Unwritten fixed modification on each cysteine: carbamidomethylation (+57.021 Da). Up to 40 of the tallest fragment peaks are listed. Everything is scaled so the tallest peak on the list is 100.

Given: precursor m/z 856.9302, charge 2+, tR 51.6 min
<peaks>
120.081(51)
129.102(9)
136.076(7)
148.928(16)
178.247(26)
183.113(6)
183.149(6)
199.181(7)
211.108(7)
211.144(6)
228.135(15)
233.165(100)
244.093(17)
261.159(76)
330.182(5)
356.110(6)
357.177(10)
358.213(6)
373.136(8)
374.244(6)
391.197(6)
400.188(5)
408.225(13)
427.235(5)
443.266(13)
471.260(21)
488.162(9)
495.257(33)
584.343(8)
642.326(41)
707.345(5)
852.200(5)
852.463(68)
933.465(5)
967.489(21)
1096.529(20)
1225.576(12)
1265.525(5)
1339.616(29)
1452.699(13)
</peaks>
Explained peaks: imm F (120.081); y1-18 (129.102); internal PI-28 (183.149); internal PI (211.144); internal LN (228.135); a2 (233.165); internal NE (244.093); b2 (261.159); internal LNE (357.177); internal PIF (358.213); internal NEE (373.136); b3 (374.244); y3-17 (391.197); y3 (408.225); b4-17 (471.260); internal NEED (488.162); y4 (495.257); y5 (642.326); y7 (852.463); y8 (967.489); y9 (1096.529); y10 (1225.576); y11 (1339.616); b12 (1452.699)
Likeliest peptide: FLLNEEDPIFSFNK
How sure: 0.99
Also possible: none
Formula: C81H117N17O24 | Precursor mass error: +0.1 ppm | Protein match: Orotidine 5'-phosphate decarboxylase (pyrF, A0A2A6EHV6) | Position in protein: 31-44 | Precursor neutral mass: 1711.846 Da | Residues whose order the peaks leave open: F1-L2, P8-I9, N13-K14

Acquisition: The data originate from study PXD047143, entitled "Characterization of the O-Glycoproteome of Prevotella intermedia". Taxon: Prevotella intermedia ATCC 25611 = DSM 20706. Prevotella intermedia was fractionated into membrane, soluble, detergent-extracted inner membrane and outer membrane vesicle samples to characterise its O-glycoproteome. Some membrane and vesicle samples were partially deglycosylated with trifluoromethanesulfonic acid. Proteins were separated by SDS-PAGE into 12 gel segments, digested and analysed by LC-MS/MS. Sample conditions: strain: ATCC 25611. Peptides were generated by digestion with trypsin. Spectra were acquired on Orbitrap Fusion Lumos.